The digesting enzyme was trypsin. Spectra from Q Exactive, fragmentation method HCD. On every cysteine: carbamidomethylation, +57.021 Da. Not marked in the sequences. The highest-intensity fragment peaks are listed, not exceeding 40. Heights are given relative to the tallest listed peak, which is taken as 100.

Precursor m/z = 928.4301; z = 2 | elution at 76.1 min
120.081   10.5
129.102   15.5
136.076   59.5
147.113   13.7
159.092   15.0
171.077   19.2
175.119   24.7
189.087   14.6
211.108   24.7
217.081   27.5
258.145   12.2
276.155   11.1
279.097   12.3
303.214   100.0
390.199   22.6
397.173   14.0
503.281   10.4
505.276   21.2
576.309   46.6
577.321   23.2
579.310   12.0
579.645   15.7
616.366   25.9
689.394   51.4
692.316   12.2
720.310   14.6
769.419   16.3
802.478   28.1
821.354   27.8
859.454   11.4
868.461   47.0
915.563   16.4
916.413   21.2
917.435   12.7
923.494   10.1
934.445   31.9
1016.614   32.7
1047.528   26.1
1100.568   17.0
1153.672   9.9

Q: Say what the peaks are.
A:
ion	m/z
y1 +K	147.113
y2 +E	276.155
y3 +N	390.199
y4 +I	503.281
y5 +L	616.366
y6 +H[Oxidation]	769.419
y9 +LM[Oxidation]A	1100.568
b2 +TD	217.081
y1-H2O	129.102
y2-H2O	258.145
y8-CH4SO	923.494
a2	189.087
imm F	120.081
imm Y	136.076

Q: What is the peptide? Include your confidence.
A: TDYDNFLM[Oxidation]AH[Oxidation]LINEK
Chance of being right: 0.90

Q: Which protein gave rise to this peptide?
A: Major urinary protein 11 (Mup11, P04938), residues 114 to 128; number of other genes with the same peptide: 17.

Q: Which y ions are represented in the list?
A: y1, y2, y3, y4, y5, y6 and y9.